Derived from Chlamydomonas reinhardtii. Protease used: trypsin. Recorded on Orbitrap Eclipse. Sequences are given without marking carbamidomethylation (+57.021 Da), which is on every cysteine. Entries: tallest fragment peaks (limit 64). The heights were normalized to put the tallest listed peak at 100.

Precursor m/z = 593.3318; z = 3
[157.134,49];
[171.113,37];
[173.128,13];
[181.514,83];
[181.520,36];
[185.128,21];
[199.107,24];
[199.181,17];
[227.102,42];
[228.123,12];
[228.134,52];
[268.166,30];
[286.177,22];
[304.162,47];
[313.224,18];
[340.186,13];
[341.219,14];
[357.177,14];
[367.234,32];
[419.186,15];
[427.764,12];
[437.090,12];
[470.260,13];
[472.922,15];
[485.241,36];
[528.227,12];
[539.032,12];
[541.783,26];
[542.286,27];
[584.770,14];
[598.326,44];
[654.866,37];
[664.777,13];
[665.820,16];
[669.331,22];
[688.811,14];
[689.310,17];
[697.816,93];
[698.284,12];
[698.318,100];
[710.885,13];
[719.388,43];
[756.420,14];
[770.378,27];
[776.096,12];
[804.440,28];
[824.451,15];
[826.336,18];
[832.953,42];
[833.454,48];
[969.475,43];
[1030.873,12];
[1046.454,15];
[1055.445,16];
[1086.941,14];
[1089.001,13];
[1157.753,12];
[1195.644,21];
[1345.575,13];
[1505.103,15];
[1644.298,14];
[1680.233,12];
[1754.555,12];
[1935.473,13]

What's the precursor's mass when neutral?
1776.974 Da, from (m/z − 1.00728) × 3.

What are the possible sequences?
LGGLELLLAQTHLDER 0.99

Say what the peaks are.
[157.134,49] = unknown;
[171.113,37] = b2;
[173.128,13] = unknown;
[181.514,83] = unknown;
[181.520,36] = unknown;
[185.128,21] = unknown;
[199.107,24] = unknown;
[199.181,17] = unknown;
[227.102,42] = unknown;
[228.123,12] = unknown;
[228.134,52] = b3;
[268.166,30] = unknown;
[286.177,22] = unknown;
[304.162,47] = y2;
[313.224,18] = a4;
[340.186,13] = unknown;
[341.219,14] = b4;
[357.177,14] = int. GGLE;
[367.234,32] = unknown;
[419.186,15] = y3;
[427.764,12] = unknown;
[437.090,12] = unknown;
[470.260,13] = b5;
[472.922,15] = unknown;
[485.241,36] = y8 2+;
[528.227,12] = unknown;
[539.032,12] = unknown;
[541.783,26] = y9 2+;
[542.286,27] = y9 2+ iso1;
[584.770,14] = unknown;
[598.326,44] = y10 2+;
[654.866,37] = y11 2+;
[664.777,13] = unknown;
[665.820,16] = unknown;
[669.331,22] = y5;
[688.811,14] = unknown;
[689.310,17] = unknown;
[697.816,93] = unknown;
[698.284,12] = unknown;
[698.318,100] = unknown;
[710.885,13] = unknown;
[719.388,43] = y12 2+;
[756.420,14] = unknown;
[770.378,27] = y6;
[776.096,12] = unknown;
[804.440,28] = y14 2+;
[824.451,15] = unknown;
[826.336,18] = unknown;
[832.953,42] = y15 2+;
[833.454,48] = y15 2+ iso1;
[969.475,43] = y8;
[1030.873,12] = unknown;
[1046.454,15] = unknown;
[1055.445,16] = unknown;
[1086.941,14] = unknown;
[1089.001,13] = unknown;
[1157.753,12] = unknown;
[1195.644,21] = y10;
[1345.575,13] = unknown;
[1505.103,15] = unknown;
[1644.298,14] = unknown;
[1680.233,12] = unknown;
[1754.555,12] = unknown;
[1935.473,13] = unknown

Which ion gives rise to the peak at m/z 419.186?
That's y3 at m/z 419.186, in other words the last 3 residues (DER), charge 1+.